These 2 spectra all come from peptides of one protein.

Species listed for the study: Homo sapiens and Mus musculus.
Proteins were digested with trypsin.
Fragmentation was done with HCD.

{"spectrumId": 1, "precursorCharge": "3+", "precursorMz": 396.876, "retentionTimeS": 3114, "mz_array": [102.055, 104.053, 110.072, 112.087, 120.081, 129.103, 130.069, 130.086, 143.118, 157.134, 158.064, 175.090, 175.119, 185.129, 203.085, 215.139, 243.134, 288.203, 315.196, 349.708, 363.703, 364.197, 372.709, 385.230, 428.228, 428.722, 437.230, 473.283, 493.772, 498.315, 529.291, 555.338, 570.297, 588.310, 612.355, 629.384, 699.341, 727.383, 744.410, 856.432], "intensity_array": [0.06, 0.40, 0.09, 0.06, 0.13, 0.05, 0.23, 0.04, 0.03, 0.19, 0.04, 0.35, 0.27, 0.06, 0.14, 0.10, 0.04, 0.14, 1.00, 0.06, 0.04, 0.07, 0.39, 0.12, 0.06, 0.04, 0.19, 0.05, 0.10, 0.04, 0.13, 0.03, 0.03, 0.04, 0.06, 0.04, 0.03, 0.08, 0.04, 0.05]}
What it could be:
#1 MALEN[Deamidated]GGLARR (confident, 99%)
Peak labels: imm. E at 102.055, imm. M at 104.053, imm. R-NH3 at 112.087, internal-AL-CO at 157.134, a2 at 175.090, y1 at 175.119, internal-AL at 185.129, b2 at 203.085, internal-LE-CO at 215.139, internal-LE at 243.134, y6 2+ at 315.196, y7-NH3 2+ at 364.197, y7 2+ at 372.709, y3-NH3 at 385.230, y8-H2O 2+ at 428.228, y8 2+ at 437.230, y9 2+ at 493.772, y4-NH3 at 498.315, y10 2+ at 529.291, y5-NH3 at 555.338, y6-NH3 at 612.355, y6 at 629.384, y7-NH3 at 727.383, y7 at 744.410, y8-NH3 at 856.432

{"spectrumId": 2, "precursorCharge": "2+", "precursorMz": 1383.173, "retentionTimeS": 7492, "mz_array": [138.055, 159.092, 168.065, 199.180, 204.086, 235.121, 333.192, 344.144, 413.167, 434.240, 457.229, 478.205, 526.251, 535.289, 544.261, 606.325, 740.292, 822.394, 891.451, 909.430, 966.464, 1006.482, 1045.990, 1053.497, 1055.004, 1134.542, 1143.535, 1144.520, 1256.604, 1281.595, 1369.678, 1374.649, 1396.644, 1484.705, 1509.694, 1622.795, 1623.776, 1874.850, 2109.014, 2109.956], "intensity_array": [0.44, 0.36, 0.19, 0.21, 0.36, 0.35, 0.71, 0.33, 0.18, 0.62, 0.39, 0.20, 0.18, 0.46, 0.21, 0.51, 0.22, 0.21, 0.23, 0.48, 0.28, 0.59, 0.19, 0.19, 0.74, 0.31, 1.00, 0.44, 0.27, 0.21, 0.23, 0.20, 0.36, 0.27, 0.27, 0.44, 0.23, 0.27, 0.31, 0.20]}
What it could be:
#1 ILDDLSPHDQFDLISFSSEATTWK (probable, 90%)
#2 ILDDSLPHDQFDLISFSSEATTWK (unlikely, 5%)
Peak labels under the best match: imm. W at 159.092, a2 at 199.180, internal-PH at 235.121, y2 at 333.192, internal-LDD at 344.144, y3 at 434.240, b4 at 457.229, internal-PHDQ at 478.205, y4 at 535.289, y5 at 606.325, y7 at 822.394, b8 at 891.451, y8 at 909.430, b9 at 1006.482, y18-H2O 2+ at 1045.990, y18 2+ at 1055.004, b10 at 1134.542, y10 at 1143.535, y11 at 1256.604, b11 at 1281.595, y12 at 1369.678, precursor-NH3 2+ at 1374.649, b12 at 1396.644, y13 at 1484.705, b13 at 1509.694, b14 at 1622.795, y16 at 1874.850, y18 at 2109.014

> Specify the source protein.
Inter-alpha-trypsin inhibitor heavy chain H4 (ITIH4, Q3T052, Bos taurus).

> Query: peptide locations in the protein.
ILDDLSPHDQFDLISFSSEATTWK (301-324), MALENGGLARR (430-440).

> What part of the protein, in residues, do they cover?
The peptides cover 35 of the 916 residues, i.e. 4%.